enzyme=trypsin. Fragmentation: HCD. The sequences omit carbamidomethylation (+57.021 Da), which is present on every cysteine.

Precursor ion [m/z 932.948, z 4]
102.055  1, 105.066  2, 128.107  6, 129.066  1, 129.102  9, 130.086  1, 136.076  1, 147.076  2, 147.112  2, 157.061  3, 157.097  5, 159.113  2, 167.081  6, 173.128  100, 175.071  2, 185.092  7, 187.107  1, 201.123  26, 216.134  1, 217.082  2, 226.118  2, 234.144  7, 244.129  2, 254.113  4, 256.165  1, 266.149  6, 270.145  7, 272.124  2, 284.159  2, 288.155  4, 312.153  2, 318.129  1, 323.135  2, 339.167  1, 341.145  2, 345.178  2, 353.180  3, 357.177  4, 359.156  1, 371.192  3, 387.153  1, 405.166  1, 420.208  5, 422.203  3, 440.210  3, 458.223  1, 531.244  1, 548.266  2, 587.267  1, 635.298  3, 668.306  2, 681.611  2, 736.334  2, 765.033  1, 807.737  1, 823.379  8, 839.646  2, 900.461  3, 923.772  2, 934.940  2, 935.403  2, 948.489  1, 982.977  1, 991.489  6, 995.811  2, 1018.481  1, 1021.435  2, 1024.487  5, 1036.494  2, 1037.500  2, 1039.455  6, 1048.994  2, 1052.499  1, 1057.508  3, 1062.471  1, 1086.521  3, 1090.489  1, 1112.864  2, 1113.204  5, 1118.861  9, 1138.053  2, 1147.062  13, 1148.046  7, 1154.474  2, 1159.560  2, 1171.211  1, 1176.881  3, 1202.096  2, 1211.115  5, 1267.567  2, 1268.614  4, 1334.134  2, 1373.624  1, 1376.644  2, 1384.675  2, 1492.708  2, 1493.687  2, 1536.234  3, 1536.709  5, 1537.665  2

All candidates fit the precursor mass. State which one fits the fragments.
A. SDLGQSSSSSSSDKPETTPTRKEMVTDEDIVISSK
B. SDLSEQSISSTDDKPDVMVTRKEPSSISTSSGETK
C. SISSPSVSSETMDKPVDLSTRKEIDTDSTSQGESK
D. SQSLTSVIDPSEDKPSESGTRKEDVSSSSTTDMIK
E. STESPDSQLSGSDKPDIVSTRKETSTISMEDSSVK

Candidate C. b and y ion matches: 2 for A, 2 for B, 29 for C, 1 for D and 3 for E.

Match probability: 0.99
Peak annotations: y1+ at 147.112 | y2+ at 234.144 | y4+ at 420.208 | y5+ at 548.266 | y6+ at 635.298 | y7+ at 736.334 | y8+ at 823.379 | y10+ at 1039.455 | y11+ at 1154.474 | y12+ at 1267.567 | y17++ at 934.940 | y18++ at 991.489 | y19++ at 1048.994 | y21++ at 1147.062 | y21+++ at 765.033 | y22++ at 1211.115 | y22+++ at 807.737 | y23++ at 1268.614 | y24++ at 1334.134 | y25++ at 1384.675 | y27++ at 1492.708 | y28++ at 1536.234 | y28+++ at 1024.487 | y29+++ at 1057.508 | y30+++ at 1086.521 | y31+++ at 1118.861 | y33+++ at 1176.881 | b2+ at 201.123 | b3+ at 288.155 | y1-H2O+ at 129.102 | y1-NH3+ at 130.086 | y2-H2O+ at 216.134 | y3-H2O+ at 345.178 | y5-NH3+ at 531.244 | y10-H2O+ at 1021.435 | y18-NH3++ at 982.977 | y21-H2O++ at 1138.053 | y22-H2O++ at 1202.096 | b3-H2O+ at 270.145 | b4-H2O+ at 357.177 | a2+ at 173.128 | internal-SS-CO at 147.076 | internal-SS-H2O at 157.061 | internal-SP-CO at 157.097 | internal-SV-CO at 159.113 | internal-SP-H2O at 167.081 | internal-SS at 175.071 | internal-SP at 185.092 | internal-SV at 187.107 | internal-SE at 217.082 | internal-DK at 244.129 | internal-SSP-H2O at 254.113 | internal-PSV-H2O at 266.149 | internal-SSP at 272.124 | internal-PSV at 284.159 | internal-PVD at 312.153 | internal-SET at 318.129 | internal-SSPS at 359.156 | internal-SPSV at 371.192 | internal-PSVSS at 458.223 | internal-PSVSSE at 587.267 | Imm-E at 102.055